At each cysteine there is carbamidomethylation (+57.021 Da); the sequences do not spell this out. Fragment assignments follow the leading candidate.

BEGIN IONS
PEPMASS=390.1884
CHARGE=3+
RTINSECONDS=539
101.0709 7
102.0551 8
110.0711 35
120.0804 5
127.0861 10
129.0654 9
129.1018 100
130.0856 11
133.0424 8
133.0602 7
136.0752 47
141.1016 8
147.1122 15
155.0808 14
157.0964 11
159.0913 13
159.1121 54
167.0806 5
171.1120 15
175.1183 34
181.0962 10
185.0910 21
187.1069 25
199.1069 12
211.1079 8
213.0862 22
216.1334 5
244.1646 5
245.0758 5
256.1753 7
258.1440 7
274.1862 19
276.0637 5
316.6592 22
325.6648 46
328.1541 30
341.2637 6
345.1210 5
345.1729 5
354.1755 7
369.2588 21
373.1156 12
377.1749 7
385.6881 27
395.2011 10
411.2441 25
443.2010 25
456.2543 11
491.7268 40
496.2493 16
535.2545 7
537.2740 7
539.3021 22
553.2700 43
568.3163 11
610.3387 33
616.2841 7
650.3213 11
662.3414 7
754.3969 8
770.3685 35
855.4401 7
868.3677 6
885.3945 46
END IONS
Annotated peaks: 175.1183: y1 +R; 274.1862: y2 +V; 411.2441: y3 +H; 539.3021: y4 +Q; 610.3387: y5 +A; 770.3685: y6 +C; 385.6881: y6^2; 885.3945: y7 +D; 443.2010: y7^2; 491.7268: y8^2 +P; 328.1541: y8^3; 187.1069: b2 +VS; 256.1753: y2-18; 377.1749: y6-17^2; 868.3677: y7-17; 159.1121: a2; 373.1156: internal-PDC; 101.0709: imm(Q); 110.0711: imm(H); 133.0424: imm(C(cam))
Interpretation: VSPDCAQHVR (near certain, 99%)
Chemical formula: C47H77N17O16S
Mass error: -1.8 ppm
Intensity explained: 44%
Backbone bonds with an ion: 8 of 9
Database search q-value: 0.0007
Protein match: Golgi apparatus protein 1-like isoform X1 (LOC116292546, A0A6P8HIS0)
Stretches of unproven order: V1-S2

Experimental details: Sampled organism(s): Actinia fragacea. Experimental condition: extract: SDT buffer protein extract, trypsin digest. Proteolysis: trypsin. Tandem mass spectra were obtained on Q Exactive HF by means of HCD fragmentation.